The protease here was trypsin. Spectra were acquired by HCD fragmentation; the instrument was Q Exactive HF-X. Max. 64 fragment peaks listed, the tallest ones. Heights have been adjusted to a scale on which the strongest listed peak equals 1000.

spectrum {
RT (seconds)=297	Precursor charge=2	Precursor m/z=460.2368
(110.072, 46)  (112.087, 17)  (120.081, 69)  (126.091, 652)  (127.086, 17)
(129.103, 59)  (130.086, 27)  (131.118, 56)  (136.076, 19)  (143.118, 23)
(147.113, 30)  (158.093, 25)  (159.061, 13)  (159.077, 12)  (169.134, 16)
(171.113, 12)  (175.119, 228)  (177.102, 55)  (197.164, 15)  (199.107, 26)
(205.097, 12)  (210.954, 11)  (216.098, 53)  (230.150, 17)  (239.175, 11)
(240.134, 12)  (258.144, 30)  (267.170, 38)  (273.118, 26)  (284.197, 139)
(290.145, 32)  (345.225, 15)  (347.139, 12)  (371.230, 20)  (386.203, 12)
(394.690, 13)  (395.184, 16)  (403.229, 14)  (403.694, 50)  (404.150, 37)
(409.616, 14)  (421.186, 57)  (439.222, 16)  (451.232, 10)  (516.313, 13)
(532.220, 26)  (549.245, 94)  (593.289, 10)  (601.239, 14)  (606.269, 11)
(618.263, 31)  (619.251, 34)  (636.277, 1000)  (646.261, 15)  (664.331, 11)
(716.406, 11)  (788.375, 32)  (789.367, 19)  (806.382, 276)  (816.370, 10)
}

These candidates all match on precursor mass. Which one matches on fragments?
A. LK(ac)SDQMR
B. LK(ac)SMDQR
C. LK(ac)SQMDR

Answer: C

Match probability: 99%
Fragment ions: 636.277 = y5; 126.091 = imm(K(ac)-NH3); 806.382 = y6; 175.119 = y1; 284.197 = b2; 549.245 = y4; 421.186 = y3; 216.098 = int(SQ); 403.694 = y6++; 267.170 = b2-NH3; 619.251 = y5-NH3; 290.145 = y2; 788.375 = y6-H2O; 618.263 = y5-H2O; 258.144 = int(K(ac)S); 532.220 = y4-NH3; 273.118 = y2-NH3; 158.093 = y1-NH3; 143.118 = imm(K(ac)); 371.230 = b3; 230.150 = int(K(ac)S-CO); 112.087 = imm(R-NH3); 395.184 = y6-NH3++; 394.690 = y6-H2O++; 347.139 = int(SQM); 386.203 = int(K(ac)SQ); 240.134 = int(K(ac)S-H2O); 451.232 = precursor-H2O++